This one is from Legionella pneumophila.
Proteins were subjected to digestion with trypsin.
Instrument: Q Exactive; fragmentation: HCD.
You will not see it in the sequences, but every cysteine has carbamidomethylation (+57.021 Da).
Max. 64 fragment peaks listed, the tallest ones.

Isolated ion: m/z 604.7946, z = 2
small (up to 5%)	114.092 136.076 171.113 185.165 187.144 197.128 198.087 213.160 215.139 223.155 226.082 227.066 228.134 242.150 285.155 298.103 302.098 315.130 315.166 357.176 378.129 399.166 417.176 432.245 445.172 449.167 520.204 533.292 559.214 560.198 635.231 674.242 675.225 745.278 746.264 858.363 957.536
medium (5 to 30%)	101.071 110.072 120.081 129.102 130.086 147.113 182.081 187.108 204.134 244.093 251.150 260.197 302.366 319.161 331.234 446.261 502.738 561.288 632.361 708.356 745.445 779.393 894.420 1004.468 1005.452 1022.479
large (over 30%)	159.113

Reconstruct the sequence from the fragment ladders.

Precursor neutral mass is 1207.575 Da (m/z 604.7946, charge state 2+).

Here is the y series, read from the C-terminus and starting from water plus a proton (19.018):
y1 147.113: +128.095 = K
y2 260.197: +113.084 = L/I
y3 331.234: +71.037 = A
y4 446.261: +115.027 = D
y5 561.288: +115.027 = D
y6 708.356: +147.068 = F
y7 779.393: +71.037 = A
y8 894.420: +115.027 = D
y9 1022.479: +128.059 = Q
Gap from the last y ion to MH+: 186.10 = a gap that may be S + V (this step gives no order)

Here is the b series, read from the N-terminus and starting from a proton (1.007):
b2 187.108: +186.101 = a gap that may be S + V (this step gives no order)
b3 315.166: +128.058 = Q

Result: [186.101 Da]QDAFDDALK, incomplete where a mass is shown. L stands for leucine or isoleucine, which have the same mass.

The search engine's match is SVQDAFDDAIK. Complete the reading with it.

SV accounts for the 186.101 gap (calc. 186.100).
The peptide's calculated mass is 1207.572 Da.

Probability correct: 99%
Peak annotations:
159.113  a2
894.420  y8
187.108  b2
502.738  y9-H2O++
101.071  imm(Q)
708.356  y6
561.288  y5
120.081  imm(F)
1005.452  y9-NH3
779.393  y7
147.113  y1
1022.479  y9
129.102  y1-H2O
244.093  internal QD
446.261  y4
331.234  y3
130.086  y1-NH3
260.197  y2
1004.468  y9-H2O
449.167  internal DAFD
315.166  b3
378.129  internal FDD
315.130  internal QDA
302.098  internal DDA
228.134  internal VQ